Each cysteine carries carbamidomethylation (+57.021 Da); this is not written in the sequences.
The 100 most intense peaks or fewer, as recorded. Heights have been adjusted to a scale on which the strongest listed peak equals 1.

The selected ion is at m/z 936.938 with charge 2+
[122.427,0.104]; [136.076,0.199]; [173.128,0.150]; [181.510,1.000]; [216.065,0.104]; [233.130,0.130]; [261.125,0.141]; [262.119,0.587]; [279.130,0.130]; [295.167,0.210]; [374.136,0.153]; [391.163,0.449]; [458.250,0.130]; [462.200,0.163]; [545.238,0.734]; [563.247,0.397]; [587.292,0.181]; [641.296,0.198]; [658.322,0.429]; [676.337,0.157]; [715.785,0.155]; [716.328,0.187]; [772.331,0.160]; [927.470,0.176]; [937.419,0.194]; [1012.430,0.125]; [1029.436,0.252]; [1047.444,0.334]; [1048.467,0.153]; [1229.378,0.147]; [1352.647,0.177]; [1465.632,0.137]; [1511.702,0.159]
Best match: TVDGMQQEGTPYTGILY (moderate, 80%)
Precursor neutral mass: 1871.861 Da
Matched peaks:
136.076 → Y immonium
173.128 → a2
295.167 → y2
927.470 → y8
1029.436 → b10-H2O
1047.444 → b10
1352.647 → y12-NH3
1465.632 → b14

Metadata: Species: Homo sapiens. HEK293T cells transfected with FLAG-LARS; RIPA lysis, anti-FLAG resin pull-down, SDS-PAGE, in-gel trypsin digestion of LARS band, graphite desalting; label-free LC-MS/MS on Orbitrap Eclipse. Conditions of this sample: strain: HEK293T; material: cells; genotype: overexpression of FLAG-tagged LARS; extract: anti-FLAG affinity purification, in-gel digest of LARS band. Digestion enzyme: trypsin. The instrument was Orbitrap Eclipse.